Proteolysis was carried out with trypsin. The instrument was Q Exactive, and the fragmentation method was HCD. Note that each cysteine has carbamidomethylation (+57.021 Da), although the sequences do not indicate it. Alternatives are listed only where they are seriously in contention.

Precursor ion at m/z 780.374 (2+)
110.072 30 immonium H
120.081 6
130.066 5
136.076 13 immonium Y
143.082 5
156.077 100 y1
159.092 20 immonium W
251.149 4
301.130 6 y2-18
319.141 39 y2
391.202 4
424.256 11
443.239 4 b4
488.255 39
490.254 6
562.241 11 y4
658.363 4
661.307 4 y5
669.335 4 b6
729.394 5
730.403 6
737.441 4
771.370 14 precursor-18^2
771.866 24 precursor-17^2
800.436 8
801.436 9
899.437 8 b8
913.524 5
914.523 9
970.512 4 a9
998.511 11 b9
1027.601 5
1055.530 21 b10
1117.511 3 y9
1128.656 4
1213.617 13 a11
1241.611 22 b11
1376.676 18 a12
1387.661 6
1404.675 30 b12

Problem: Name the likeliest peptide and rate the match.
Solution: QTGRPEMVVGWYH
Est. probability: 99%